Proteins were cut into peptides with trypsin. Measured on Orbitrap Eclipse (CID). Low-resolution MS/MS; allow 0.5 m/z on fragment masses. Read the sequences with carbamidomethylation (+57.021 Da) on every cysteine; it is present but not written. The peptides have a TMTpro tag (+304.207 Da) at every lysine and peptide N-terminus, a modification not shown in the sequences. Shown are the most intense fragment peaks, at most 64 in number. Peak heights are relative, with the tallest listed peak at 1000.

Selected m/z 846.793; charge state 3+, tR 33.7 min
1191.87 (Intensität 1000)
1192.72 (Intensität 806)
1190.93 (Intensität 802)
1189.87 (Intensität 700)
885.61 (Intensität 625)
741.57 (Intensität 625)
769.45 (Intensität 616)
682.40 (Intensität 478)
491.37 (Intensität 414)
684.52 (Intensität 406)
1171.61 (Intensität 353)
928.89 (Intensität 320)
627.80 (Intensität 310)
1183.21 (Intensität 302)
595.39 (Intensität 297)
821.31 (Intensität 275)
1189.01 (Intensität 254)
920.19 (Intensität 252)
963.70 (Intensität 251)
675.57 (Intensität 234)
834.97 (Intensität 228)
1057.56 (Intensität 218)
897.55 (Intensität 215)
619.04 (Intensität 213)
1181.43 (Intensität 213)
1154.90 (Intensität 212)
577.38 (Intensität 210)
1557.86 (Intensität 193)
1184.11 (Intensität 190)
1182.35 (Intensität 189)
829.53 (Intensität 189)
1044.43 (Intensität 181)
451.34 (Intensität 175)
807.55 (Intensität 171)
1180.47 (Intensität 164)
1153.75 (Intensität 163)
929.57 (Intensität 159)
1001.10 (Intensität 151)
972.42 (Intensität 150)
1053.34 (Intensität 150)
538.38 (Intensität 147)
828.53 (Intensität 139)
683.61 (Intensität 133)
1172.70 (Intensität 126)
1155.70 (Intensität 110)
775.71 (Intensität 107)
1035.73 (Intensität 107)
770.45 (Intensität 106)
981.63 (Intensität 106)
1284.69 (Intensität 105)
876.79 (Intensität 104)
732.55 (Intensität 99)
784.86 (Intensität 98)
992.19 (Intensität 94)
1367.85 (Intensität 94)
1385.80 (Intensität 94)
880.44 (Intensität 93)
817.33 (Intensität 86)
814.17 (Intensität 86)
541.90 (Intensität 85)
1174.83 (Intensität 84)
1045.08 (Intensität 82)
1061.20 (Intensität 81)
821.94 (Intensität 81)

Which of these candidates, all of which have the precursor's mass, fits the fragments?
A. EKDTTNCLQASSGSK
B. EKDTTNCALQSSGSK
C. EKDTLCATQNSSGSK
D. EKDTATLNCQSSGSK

D. Compare the matched b and y ions: 16 for A, 18 for B, 17 for C and 27 for D.

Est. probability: 0.99
Fragment annotation:
885.61 b10^2
741.57 b8^2
769.45 y5
682.40 y4
491.37 b3^2
684.52 b7^2
1171.61 y8
928.89 b11^2
627.80 b6^2
595.39 y3
920.19 b11-H2O^2
963.70 b12-H2O^2 or b3-H2O
675.57 b7-H2O^2
1057.56 y7
897.55 y6
1557.86 y12
451.34 y1
1153.75 b5
1001.10 b13^2
972.42 b12^2
1053.34 y14^2
538.38 y2
1172.70 y8+i
1035.73 b14-H2O^2
770.45 y5+i
981.63 b3
1284.69 y9
732.55 b8-H2O^2
992.19 b13-H2O^2
1367.85 b7
1385.80 y10
541.90 b4^2
821.94 b9^2